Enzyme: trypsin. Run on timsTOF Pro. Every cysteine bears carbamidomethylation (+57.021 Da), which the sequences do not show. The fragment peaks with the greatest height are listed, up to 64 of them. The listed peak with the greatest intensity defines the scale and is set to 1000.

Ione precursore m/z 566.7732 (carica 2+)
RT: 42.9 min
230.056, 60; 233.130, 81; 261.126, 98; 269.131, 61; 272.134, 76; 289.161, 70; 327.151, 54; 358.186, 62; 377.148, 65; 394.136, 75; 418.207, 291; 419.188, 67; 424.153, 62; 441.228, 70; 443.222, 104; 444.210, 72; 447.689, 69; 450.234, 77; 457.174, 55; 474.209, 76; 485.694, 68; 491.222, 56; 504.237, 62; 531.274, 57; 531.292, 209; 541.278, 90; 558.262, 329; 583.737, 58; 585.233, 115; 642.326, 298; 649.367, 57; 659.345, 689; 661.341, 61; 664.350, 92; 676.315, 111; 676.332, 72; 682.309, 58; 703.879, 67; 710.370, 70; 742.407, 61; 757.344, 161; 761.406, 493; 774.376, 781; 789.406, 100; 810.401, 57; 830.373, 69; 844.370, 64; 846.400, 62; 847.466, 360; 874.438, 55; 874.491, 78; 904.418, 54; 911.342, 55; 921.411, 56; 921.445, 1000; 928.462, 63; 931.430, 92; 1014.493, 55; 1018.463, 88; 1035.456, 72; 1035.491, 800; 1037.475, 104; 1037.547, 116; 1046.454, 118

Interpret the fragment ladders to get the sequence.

Neutral mass 1131.532 Da (precursor m/z 566.7732, 2+).

y ions in order from the C-terminus, measured from water plus a proton (19.018):
y2 289.161: +270.143 = a mass that would fit N + R
y3 418.207: +129.046 = E
y4 531.292: +113.085 = L/I
y5 659.345: +128.053 = Q
y6 774.376: +115.031 = D
y7 921.445: +147.069 = F
y8 1035.491: +114.046 = N
From the last y ion to the whole peptide (MH+): 97.05 = P

Together the steps give PNFDQLE{270.143}, with each open stretch written as its mass. L is written for L/I.

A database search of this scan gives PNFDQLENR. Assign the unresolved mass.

The gap of 270.143 is NR, calculated 270.144.
The peptide's calculated mass is 1131.531 Da.

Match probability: 99%
Peaks accounted for: y2-NH3 272.13, y2 289.16, internal-NFD 377.15, y3 418.21, b4-NH3 457.17, y4 531.29, precursor-NH3^2 558.26, b5-NH3 585.23, y5-NH3 642.33, y5 659.35, y6-NH3 757.34, y6 774.38, b7 844.37, y7-NH3 904.42, y7 921.45, y8-NH3 1018.46, y8 1035.49